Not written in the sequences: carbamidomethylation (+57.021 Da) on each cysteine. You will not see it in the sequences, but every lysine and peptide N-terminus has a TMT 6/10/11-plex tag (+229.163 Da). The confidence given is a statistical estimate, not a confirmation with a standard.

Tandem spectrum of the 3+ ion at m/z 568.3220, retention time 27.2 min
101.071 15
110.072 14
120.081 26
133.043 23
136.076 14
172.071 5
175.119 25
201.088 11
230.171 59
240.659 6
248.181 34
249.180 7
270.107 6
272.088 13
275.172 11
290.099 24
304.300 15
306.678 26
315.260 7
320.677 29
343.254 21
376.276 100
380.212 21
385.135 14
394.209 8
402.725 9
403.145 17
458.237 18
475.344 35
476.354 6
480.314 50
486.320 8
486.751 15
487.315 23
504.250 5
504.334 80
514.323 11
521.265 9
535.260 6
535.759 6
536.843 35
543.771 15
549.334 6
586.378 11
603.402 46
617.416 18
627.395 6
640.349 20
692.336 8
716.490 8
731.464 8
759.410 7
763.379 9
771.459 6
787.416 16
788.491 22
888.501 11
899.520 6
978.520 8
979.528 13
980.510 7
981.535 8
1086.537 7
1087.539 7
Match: IHCFQGNIQK
Reliability: secure, 99%
Modifications: only the fixed ones | Calculated mass: 1701.9390 Da | Cleavages seen: 9 of 9 | From protein: Intraflagellar transport protein 140 homolog (Ift140, F1LY69) | Order taken from the database: none
Peak annotations:
101.071 15 immonium Q
110.072 14 immonium H
120.081 26 immonium F
133.043 23 immonium C(cam)
136.076 14 unassigned
172.071 5 internal GN
175.119 25 unassigned
201.088 11 unassigned
230.171 59 cleaved tag
240.659 6 b2^2+
248.181 34 unassigned
249.180 7 unassigned
270.107 6 unassigned
272.088 13 unassigned
275.172 11 unassigned
290.099 24 unassigned
304.300 15 unassigned
306.678 26 unassigned
315.260 7 a1
320.677 29 b3^2+
343.254 21 b1
376.276 100 y1
380.212 21 unassigned
385.135 14 unassigned
394.209 8 b4^2+
402.725 9 unassigned
403.145 17 unassigned
458.237 18 b5^2+
475.344 35 unassigned
476.354 6 unassigned
480.314 50 b2
486.320 8 y2-18
486.751 15 b6^2+
487.315 23 y2-17
504.250 5 unassigned
504.334 80 y2
514.323 11 unassigned
521.265 9 unassigned
535.260 6 b7-17^2+
535.759 6 b7-17^2+ M+1
536.843 35 unassigned
543.771 15 b7^2+
549.334 6 unassigned
586.378 11 unassigned
603.402 46 unassigned
617.416 18 y3
627.395 6 unassigned
640.349 20 b3
692.336 8 unassigned
716.490 8 unassigned
731.464 8 y4
759.410 7 unassigned
763.379 9 unassigned
771.459 6 y5-17
787.416 16 b4
788.491 22 y5
888.501 11 unassigned
899.520 6 y6-17
978.520 8 unassigned
979.528 13 unassigned
980.510 7 unassigned
981.535 8 unassigned
1086.537 7 b7
1087.539 7 b7 M+1

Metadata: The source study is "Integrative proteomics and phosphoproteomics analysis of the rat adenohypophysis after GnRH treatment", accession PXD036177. Sample from Rattus norvegicus. Sample details: material: adenohypophysis; multiplexed conditions: negative control and GnRH (gonadorelin) treated. Enzyme: trypsin. Data were collected with HCD fragmentation on Q Exactive HF.